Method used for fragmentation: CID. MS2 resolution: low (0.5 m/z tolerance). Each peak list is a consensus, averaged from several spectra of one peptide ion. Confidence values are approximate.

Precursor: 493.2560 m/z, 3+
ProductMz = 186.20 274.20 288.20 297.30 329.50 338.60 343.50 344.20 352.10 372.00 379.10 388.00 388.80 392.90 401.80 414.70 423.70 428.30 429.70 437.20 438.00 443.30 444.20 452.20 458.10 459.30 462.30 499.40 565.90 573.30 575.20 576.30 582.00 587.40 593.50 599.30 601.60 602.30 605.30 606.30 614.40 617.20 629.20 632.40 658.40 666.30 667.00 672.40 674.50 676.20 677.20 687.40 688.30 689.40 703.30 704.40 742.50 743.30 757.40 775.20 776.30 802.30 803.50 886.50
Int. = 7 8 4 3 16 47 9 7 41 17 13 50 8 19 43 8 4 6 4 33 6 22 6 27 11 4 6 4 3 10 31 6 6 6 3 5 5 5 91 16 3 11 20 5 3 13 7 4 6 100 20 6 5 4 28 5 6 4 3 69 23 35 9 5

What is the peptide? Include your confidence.
1. GKEFIQVAEEAEK (confident, 99%)

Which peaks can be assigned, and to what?
y6++ 338.60, b6++ 352.10, y7-H2O++ 379.10, y7++ 388.00, b7++ 401.80, b8++ 437.20, y8-H2O++ 443.30, y8++ 452.20, y4-H2O 458.10, y4-H2O isotope 459.30, y10-H2O++ 573.30, b5 575.20, b5 isotope 576.30, y5 605.30, y5 isotope 606.30, b12++ 666.30, y6 676.20, y6 isotope 677.20, b6 703.30, b6 isotope 704.40, y7 775.20, y7 isotope 776.30, b7 802.30

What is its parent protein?
Phosphoserine aminotransferase (serC, P23721), residues 43 to 55.

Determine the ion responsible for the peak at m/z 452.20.
m/z 452.20 is assigned as y8++, that is, the last 8 residues (QVAEEAEK), charge 2+.